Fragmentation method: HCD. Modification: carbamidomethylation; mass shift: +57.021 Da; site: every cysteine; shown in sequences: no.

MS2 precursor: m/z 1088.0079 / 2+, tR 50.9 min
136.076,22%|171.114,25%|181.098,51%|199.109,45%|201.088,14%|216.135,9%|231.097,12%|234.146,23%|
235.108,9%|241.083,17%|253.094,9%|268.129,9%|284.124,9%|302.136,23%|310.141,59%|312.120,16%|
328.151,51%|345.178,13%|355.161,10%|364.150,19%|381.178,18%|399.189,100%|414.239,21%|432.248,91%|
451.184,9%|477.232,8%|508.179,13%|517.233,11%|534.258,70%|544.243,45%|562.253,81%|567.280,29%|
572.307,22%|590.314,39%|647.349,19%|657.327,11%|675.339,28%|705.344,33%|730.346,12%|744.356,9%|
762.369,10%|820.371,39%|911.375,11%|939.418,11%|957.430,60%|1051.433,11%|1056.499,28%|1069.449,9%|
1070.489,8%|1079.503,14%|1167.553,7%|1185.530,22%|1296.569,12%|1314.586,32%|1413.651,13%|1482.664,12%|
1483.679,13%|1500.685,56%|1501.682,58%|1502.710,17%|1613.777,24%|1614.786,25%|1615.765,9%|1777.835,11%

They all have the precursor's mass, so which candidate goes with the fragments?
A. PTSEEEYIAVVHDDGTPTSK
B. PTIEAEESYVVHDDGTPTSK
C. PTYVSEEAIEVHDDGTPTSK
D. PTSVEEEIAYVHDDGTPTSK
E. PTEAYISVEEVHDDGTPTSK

Best fit: E
b and y ion matches: 8 for A, 8 for B, 9 for C, 8 for D and 17 for E.

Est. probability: 98%
Annotated peaks: 136.076: immonium Y | 171.114: a2 | 181.098: b2-H2O | 199.109: b2 | 201.088: internal EA | 216.135: y2-H2O | 231.097: internal TE | 234.146: y2 | 235.108: internal AY | 253.094: internal HD | 284.124: internal TEA-H2O | 302.136: internal TEA | 310.141: b3-H2O | 328.151: b3 | 364.150: internal EAY | 381.178: b4-H2O | 399.189: b4 | 414.239: y4-H2O | 432.248: y4 | 534.258: a5 | 544.243: b5-H2O | 562.253: b5 | 572.307: y6-H2O | 590.314: y6 | 657.327: b6-H2O | 675.339: b6 | 705.344: y7 | 744.356: b7-H2O | 762.369: b7 | 820.371: y8 | 939.418: y9-H2O | 957.430: y9 | 1056.499: y10 | 1079.503: prec-NH3 2+ | 1296.569: y12-H2O | 1314.586: y12 | 1413.651: y13 | 1482.664: y14-H2O | 1483.679: y14-H2O isotope | 1500.685: y14 | 1501.682: y14 isotope | 1613.777: y15 | 1614.786: y15 isotope